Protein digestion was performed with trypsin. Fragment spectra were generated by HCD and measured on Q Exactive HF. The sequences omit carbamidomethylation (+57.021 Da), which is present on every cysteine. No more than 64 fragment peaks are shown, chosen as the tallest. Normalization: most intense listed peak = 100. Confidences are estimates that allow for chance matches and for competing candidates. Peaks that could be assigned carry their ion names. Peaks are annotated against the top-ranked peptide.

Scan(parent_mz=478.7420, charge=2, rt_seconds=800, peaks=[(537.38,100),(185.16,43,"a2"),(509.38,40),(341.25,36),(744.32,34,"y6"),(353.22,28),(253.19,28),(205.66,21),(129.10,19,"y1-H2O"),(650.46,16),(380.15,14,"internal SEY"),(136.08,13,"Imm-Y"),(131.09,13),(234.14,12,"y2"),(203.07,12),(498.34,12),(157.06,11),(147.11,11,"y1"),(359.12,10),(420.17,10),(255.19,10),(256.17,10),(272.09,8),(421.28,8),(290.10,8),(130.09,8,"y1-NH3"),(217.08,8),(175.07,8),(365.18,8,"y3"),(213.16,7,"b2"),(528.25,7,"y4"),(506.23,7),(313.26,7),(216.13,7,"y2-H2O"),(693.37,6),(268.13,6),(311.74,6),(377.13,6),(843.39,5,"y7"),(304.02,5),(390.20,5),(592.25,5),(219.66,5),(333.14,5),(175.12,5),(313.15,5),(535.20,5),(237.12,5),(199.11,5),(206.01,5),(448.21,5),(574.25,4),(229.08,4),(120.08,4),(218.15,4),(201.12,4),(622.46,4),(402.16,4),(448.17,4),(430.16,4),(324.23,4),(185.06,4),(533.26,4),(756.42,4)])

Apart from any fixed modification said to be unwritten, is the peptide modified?
No, nothing to report.

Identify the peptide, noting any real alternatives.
{"LVSEYMSK": "99%"}

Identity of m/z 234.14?
The m/z 234.14 peak is y2, meaning the last 2 residues (SK), charge 1+.

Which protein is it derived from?
Alcohol dehydrogenase class-3 (ADH5, P11766), residues 331 to 338.

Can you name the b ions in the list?
b2.